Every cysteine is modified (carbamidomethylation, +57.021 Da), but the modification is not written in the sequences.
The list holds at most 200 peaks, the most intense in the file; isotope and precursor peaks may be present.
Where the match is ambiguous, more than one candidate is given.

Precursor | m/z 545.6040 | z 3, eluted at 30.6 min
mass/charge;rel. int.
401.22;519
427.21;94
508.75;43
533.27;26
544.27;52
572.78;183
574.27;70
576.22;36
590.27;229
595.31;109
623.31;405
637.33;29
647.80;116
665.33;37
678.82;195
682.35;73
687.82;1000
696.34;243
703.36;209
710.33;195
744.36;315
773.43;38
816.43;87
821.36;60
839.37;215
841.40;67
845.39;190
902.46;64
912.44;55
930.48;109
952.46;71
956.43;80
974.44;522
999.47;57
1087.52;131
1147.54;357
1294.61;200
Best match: FLETGASAWRDPER 0.99
Modifications: none; Molecular formula: C72H107N21O23; Theoretical neutral mass: 1633.7849 Da; Cleavages seen: 7 of 13; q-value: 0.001; Residues whose order the peaks leave open: S7-D11, P12-R14
Peak identities: 401.22 -> y3 | 508.75 -> y8^2+ | 572.78 -> y10^2+ | 623.31 -> y11^2+ | 678.82 -> y12-H2O^2+ | 687.82 -> y12^2+ | 744.36 -> y13^2+ | 841.40 -> y6-NH3 | 912.44 -> y7-NH3 | 999.47 -> y8-NH3 | 1087.52 -> y9
Probably co-isolated: LKPFGCNLLYHDR/3 at m/z 544.95, with 590.27 -> y4 | 703.36 -> b6 | 816.43 -> y6 | 930.48 -> b8 | 1147.54 -> y9 | 1294.61 -> y10

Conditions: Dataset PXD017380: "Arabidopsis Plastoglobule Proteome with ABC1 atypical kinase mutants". The biological source of the sample is Arabidopsis thaliana. The protein sample was treated with trypsin for digestion. These spectra were measured on Q Exactive.